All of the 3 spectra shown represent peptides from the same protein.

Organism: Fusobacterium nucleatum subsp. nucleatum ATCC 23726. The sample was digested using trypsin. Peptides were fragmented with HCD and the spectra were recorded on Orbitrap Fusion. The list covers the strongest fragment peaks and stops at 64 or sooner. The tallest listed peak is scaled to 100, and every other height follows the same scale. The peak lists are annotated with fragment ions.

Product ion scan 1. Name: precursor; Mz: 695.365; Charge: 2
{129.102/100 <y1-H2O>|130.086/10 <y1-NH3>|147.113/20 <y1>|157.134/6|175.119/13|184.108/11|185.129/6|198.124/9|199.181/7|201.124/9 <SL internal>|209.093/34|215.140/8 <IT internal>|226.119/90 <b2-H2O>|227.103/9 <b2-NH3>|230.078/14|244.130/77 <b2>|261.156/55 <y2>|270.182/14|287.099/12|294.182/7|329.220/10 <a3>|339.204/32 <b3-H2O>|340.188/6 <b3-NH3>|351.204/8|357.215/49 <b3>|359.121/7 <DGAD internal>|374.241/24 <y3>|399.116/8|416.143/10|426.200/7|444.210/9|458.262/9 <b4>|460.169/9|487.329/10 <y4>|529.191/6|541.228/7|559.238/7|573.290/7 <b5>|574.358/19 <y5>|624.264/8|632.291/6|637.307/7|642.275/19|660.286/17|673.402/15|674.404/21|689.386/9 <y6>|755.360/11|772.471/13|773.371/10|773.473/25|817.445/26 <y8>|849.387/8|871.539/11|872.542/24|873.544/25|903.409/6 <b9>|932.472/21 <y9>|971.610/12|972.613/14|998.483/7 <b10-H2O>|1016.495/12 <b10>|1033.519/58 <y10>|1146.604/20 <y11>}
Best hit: DKITDGADSLINK, near certain

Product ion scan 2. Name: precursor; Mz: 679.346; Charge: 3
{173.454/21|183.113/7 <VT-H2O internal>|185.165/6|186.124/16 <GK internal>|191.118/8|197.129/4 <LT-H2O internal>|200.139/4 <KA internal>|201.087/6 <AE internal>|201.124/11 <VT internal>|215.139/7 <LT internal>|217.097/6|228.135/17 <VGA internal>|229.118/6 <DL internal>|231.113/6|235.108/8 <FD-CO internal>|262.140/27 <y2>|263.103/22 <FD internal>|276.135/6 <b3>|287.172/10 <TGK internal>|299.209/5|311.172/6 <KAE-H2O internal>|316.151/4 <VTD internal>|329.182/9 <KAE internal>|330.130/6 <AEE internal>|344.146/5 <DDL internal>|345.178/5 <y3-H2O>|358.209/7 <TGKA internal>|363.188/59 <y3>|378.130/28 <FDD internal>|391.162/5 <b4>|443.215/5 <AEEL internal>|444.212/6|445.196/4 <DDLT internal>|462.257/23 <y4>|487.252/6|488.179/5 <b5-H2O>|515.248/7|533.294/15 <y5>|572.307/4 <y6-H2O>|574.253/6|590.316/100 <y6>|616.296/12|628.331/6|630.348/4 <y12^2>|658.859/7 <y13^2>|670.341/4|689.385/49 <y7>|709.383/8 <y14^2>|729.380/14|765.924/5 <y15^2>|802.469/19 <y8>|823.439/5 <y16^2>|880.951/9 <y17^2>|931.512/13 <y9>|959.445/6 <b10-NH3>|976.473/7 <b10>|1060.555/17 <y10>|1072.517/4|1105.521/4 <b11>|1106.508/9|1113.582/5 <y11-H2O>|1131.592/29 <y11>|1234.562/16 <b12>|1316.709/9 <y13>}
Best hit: GAFDDLTGKAEELVGAVTDK, near certain

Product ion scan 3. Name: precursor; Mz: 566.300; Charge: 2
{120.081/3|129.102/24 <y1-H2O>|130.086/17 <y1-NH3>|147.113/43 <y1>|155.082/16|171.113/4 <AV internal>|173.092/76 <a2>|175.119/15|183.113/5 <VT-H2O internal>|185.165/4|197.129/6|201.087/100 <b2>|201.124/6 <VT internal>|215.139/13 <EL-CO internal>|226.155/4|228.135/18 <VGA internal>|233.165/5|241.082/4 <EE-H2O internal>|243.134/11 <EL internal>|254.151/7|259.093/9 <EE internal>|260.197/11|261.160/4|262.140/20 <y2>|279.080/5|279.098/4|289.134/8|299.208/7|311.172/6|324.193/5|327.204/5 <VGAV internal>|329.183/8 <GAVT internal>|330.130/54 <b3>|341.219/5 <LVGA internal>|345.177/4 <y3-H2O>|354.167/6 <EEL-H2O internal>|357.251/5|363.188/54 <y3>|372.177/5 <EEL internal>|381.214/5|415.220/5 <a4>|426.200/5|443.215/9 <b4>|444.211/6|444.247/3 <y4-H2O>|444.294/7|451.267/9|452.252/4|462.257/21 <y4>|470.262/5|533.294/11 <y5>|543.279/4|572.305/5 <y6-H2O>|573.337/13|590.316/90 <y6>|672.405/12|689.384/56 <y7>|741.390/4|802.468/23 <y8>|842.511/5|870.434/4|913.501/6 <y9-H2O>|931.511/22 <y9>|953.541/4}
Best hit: AEELVGAVTDK, near certain

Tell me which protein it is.
Late embryogenesis abundant protein (HMPREF0397_1451, D5RE16).

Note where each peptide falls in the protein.
GAFDDLTGKAEELVGAVTDK (2-21), AEELVGAVTDK (11-21), DKITDGADSLINK (82-94).

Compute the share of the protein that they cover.
Out of 96 residues, 33; that is 34%.